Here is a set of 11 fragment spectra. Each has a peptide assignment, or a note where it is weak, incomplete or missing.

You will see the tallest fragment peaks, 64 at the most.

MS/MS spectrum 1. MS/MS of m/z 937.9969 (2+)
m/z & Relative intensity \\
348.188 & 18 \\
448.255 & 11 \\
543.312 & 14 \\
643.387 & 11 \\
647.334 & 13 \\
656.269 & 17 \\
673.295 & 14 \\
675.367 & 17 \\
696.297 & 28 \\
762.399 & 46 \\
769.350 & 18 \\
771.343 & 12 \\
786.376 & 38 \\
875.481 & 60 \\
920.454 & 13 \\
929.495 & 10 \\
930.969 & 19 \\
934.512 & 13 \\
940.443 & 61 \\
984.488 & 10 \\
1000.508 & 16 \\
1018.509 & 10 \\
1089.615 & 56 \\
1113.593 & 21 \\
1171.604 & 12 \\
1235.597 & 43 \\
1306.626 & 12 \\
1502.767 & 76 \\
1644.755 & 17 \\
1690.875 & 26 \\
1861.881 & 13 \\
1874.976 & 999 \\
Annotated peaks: 1874.976 (precursor), 875.481 (y9), 1089.615 (y10), 762.399 (y8), 786.376 (b7), 1690.875 (y15), 1113.593 (b9), 769.350 (b7-NH3), 348.188 (y4), 656.269 (b6-NH3), 675.367 (y7), 1000.508 (b8), 673.295 (b6), 929.495 (precursor-NH3²⁺)
Match: LAMENNIK[hydroxyisobutyryl]LSEVVGSGK, uncertain, 40%

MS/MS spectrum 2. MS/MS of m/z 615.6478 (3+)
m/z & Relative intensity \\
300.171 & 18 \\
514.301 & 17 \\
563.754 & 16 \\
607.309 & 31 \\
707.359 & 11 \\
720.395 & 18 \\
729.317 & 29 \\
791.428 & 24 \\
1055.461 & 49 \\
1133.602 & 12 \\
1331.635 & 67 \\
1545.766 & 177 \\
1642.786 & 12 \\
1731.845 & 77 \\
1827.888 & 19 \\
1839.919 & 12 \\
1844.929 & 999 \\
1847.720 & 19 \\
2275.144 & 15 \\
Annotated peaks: 1844.929 (precursor), 1545.766 (y11), 1731.845 (y12), 1331.635 (y10), 300.171 (b2), 514.301 (b3), 707.359 (y5)
Match: LWK[hydroxyisobutyryl]VC[Carbamidomethyl]VEHHTFFR, uncertain, 40%

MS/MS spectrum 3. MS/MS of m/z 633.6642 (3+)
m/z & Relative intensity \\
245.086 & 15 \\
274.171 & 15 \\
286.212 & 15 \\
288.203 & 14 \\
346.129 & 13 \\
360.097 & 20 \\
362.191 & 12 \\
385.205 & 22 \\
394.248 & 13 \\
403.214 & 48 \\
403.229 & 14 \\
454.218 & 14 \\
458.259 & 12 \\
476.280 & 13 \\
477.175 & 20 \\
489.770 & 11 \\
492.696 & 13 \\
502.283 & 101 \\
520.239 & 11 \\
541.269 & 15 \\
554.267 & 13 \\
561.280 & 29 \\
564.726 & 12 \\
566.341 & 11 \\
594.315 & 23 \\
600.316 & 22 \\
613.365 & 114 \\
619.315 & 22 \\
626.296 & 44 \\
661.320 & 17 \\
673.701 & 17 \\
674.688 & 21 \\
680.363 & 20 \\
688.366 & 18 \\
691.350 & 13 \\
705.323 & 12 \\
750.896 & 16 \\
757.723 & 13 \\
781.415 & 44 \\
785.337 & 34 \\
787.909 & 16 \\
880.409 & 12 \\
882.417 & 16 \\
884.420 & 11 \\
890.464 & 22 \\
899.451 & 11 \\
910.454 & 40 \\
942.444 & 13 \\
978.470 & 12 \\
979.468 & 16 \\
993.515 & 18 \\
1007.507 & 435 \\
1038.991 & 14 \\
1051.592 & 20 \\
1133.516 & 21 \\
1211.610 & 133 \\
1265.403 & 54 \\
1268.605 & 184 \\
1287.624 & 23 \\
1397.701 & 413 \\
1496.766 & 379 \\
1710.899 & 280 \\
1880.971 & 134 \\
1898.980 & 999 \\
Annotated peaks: 1898.980 (precursor), 1397.701 (y11), 1496.766 (y12), 1710.899 (y13), 1268.605 (b10-H2O), 1211.610 (y10), 613.365 (y5), 502.283 (b4), 403.214 (b3), 385.205 (b3-H2O), 890.464 (y14-H2O²⁺), 1051.592 (y9), 688.366 (b5)
Match: TSK[hydroxyisobutyryl]VWC[Carbamidomethyl]TSLHPELVR, uncertain, 40%

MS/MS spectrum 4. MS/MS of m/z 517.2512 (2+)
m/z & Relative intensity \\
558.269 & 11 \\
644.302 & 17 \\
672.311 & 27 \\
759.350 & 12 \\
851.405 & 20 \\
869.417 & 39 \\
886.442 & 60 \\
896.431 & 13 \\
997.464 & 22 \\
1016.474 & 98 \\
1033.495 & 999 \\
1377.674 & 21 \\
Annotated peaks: 1033.495 (precursor), 886.442 (b6), 869.417 (b6-NH3), 672.311 (b5), 896.431 (y6), 558.269 (b4)
Match: HKYENK[hydroxyisobutyryl]E, uncertain, 40%

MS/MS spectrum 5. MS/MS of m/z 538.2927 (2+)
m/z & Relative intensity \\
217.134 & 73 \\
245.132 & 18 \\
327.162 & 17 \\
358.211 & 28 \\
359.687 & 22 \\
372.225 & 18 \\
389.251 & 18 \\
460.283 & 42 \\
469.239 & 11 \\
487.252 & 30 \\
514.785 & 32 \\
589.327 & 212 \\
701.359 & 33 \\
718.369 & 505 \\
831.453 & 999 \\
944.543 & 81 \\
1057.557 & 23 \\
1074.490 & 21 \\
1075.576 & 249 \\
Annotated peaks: 831.453 (y6), 718.369 (y5), 1075.576 (precursor), 589.327 (y4), 944.543 (y7), 217.134 (a2), 460.283 (y3), 701.359 (y5-NH3), 487.252 (b4), 358.211 (b3), 359.687 (y5²⁺), 389.251 (y2), 372.225 (y2-NH3), 245.132 (b2), 469.239 (b4-H2O)
Match: MIIEEAK[hydroxyisobutyryl]R, probable, 90%
PTMs: hydroxyisobutyrylation on K7
Elemental formula: C46H82N12O15S
Theoretical neutral mass: 1074.5743 Da
From protein: T-complex protein 1 subunit epsilon (Cct5, P80316)
Position in protein: 393-400
Organism: Mus musculus
Residues the ladder does not order: K7-R8

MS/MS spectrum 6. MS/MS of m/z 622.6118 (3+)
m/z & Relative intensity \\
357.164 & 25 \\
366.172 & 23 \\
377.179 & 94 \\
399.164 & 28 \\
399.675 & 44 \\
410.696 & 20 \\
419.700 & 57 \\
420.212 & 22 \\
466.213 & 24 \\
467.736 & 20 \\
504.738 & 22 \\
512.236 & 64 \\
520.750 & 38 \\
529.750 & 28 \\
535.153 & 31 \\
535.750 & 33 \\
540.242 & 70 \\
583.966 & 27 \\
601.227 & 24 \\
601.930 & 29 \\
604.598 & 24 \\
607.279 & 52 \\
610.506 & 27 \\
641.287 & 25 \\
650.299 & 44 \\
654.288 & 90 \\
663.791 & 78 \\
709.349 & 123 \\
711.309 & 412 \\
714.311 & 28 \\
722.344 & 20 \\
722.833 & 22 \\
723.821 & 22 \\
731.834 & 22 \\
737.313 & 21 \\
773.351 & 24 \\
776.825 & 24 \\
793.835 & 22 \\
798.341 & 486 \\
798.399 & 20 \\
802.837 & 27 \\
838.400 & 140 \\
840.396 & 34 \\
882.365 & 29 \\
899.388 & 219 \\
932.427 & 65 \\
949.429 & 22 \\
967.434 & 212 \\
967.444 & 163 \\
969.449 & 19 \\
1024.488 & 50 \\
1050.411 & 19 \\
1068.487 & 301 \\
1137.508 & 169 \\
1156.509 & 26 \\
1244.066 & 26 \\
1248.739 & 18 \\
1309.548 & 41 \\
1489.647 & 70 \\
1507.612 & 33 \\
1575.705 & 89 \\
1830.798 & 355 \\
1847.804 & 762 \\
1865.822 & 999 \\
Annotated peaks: 1865.822 (precursor), 798.341 (y7), 711.309 (y6), 1068.487 (b8), 899.388 (y8), 967.434 (b7), 1137.508 (b9-H2O), 838.400 (b6), 709.349 (b5), 377.179 (y3), 654.288 (y5), 663.791 (b11²⁺), 540.242 (y4), 1489.647 (b12), 419.700 (b6²⁺), 399.675 (y7²⁺), 1309.548 (b11-NH3), 882.365 (y8-NH3), 802.837 (b13²⁺), 366.172 (b3), 949.429 (b7-H2O), 793.835 (b13-H2O²⁺), 410.696 (b6-H2O²⁺)
Match: LHDEK[hydroxyisobutyryl]EETSGNYDSR, probable, 90%
PTMs: hydroxyisobutyrylation on K5
Elemental formula: C76H116N22O33
Theoretical neutral mass: 1864.8075 Da
From protein: Protein diaphanous homolog 1 (Diaph1, O08808)
Position in protein: 189-203
Organism: Mus musculus
Residues the ladder does not order: L1-D3, E4-K5, S14-R15

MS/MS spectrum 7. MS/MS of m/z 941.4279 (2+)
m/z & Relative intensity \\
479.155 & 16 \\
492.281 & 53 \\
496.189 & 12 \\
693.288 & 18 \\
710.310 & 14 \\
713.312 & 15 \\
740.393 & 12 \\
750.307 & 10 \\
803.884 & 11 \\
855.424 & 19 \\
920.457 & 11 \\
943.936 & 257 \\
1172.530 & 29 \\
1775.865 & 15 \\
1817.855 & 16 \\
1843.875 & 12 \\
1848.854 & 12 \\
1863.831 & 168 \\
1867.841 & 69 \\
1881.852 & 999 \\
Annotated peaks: 492.281 (y4), 1172.530 (y10), 855.424 (y7), 693.288 (b5-NH3), 479.155 (b4-NH3), 710.310 (b5), 496.189 (b4), 740.393 (y6), 803.884 (y13²⁺), 750.307 (b6-NH3)
Match: QM[Oxidation]YGK[hydroxyisobutyryl]GEMDTFPTFK, uncertain, 40%

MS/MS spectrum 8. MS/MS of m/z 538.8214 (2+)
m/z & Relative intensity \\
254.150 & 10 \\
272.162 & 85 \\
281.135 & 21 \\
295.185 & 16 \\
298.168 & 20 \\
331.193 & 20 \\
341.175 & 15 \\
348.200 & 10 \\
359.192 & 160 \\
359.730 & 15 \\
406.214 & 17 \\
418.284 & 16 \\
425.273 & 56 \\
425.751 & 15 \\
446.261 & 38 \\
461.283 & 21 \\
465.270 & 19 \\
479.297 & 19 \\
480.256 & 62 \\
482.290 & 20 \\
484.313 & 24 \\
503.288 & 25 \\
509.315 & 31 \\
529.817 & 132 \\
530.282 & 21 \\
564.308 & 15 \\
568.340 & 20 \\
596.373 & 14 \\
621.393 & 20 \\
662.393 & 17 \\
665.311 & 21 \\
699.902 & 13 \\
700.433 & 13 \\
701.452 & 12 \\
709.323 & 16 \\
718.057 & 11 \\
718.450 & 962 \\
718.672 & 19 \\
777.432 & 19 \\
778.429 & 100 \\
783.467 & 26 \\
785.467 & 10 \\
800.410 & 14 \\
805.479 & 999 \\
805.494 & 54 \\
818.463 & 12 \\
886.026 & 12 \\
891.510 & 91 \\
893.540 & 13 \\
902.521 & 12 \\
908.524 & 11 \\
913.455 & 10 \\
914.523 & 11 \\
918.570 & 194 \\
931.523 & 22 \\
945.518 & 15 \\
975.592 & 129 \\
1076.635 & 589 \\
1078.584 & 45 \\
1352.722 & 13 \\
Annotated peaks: 805.479 (y6), 718.450 (y5), 1076.635 (precursor), 918.570 (y7), 359.192 (b4), 529.817 (precursor-H2O²⁺), 975.592 (y8), 272.162 (b3), 783.467 (b7), 621.393 (y4), 479.297 (y8-H2O²⁺), 359.730 (y5²⁺), 254.150 (b3-H2O)
Match: TGLSPLK[hydroxyisobutyryl]FK, probable, 85%
PTMs: hydroxyisobutyrylation on K7
Elemental formula: C51H85N11O14
Theoretical neutral mass: 1075.6277 Da
From protein: CDGSH iron-sulfur domain-containing protein 3, mitochondrial (Cisd3, B1AR13)
Position in protein: 90-98
Organism: Mus musculus
Residues the ladder does not order: L6-K7, F8-K9

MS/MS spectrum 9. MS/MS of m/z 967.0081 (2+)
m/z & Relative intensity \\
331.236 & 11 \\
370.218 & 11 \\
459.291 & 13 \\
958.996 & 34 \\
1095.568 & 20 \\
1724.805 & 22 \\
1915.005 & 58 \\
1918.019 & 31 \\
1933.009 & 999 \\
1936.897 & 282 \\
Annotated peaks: 1933.009 (precursor), 459.291 (y4), 331.236 (y3)
Match: QQLQQK[hydroxyisobutyryl]QQYTNQLAK, outside chance, 35%

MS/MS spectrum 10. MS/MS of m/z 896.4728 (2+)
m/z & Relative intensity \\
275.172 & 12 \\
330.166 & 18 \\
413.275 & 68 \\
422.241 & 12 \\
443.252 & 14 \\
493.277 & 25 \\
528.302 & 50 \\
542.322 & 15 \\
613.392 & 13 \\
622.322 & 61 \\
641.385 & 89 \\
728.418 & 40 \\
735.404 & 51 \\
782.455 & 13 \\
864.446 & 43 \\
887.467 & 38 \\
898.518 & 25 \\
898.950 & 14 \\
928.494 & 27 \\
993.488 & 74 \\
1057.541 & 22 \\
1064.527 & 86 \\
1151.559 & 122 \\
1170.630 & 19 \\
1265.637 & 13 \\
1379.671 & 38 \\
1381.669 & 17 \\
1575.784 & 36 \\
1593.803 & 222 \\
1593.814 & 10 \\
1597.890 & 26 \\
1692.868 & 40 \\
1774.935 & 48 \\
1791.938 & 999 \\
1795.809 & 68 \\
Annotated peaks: 1791.938 (precursor), 1593.803 (y13), 1151.559 (y10), 641.385 (b5), 1064.527 (y9), 993.488 (y8), 413.275 (b3), 622.322 (y5), 735.404 (y6), 528.302 (b4), 864.446 (y7), 1692.868 (y14), 728.418 (b6), 887.467 (precursor-H2O²⁺), 1379.671 (y12), 1575.784 (y13-H2O), 928.494 (b8), 493.277 (y4), 1057.541 (b9), 1170.630 (b10), 330.166 (internal-K[hydroxyisobutyryl]D), 542.322 (internal-VK[hydroxyisobutyryl]DL), 443.252 (internal-K[hydroxyisobutyryl]DL), 613.392 (a5), 275.172 (y2), 422.241 (y3)
Match: VVK[hydroxyisobutyryl]DLSAEELEAFQK, probable, 90%
PTMs: hydroxyisobutyrylation on K3
Elemental formula: C80H130N18O28
Theoretical neutral mass: 1790.9302 Da
From protein: Large ribosomal subunit protein uL11m (Mrpl11, Q9CQF0)
Position in protein: 155-169
Organism: Mus musculus
Residues the ladder does not order: Q14-K15

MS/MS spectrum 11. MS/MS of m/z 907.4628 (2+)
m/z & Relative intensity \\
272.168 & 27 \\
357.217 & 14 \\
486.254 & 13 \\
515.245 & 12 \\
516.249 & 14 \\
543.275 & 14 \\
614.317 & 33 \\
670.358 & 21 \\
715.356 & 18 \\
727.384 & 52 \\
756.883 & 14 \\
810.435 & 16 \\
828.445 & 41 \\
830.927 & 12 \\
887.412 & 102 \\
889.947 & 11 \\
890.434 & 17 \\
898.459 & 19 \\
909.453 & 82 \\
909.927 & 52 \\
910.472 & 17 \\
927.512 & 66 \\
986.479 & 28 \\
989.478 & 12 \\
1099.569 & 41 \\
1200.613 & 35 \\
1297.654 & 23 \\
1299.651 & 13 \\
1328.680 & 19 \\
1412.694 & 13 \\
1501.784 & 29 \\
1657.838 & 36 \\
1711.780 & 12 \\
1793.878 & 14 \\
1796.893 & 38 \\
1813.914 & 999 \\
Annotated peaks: 1813.914 (precursor), 887.412 (y8), 927.512 (b9), 727.384 (y7), 1099.569 (y10), 828.445 (b8), 1657.838 (y15), 1200.613 (y11), 614.317 (b6), 986.479 (y9), 272.168 (y2), 670.358 (y6), 1328.680 (y13), 898.459 (precursor-H2O²⁺), 715.356 (b7), 910.472 (b9-NH3), 810.435 (b8-H2O), 357.217 (b3), 543.275 (b5), 486.254 (b4)
Match: GVK[Lactyl]EGATLVC[Carbamidomethyl]GGNQVPR, probable, 90%
PTMs: lactylation on K3 and carbamidomethylation on C10
Elemental formula: C75H128N24O26S
Theoretical neutral mass: 1812.9152 Da
From protein: Cytosolic 10-formyltetrahydrofolate dehydrogenase (Aldh1l1, Q8R0Y6)
Position in protein: 765-781
Organism: Mus musculus
Residues the ladder does not order: G1-V2, G12-V15, P16-R17

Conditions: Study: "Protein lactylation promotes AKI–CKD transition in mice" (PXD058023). The sample was sourced from Mus musculus. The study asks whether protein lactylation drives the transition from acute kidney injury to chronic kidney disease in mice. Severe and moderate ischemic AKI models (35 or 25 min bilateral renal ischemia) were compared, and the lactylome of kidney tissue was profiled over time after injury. Digestion was done with trypsin. Acquired on timsTOF Pro. Peaks come from MaxQuant's processed lists, in which most multiply charged fragments are given as 1+.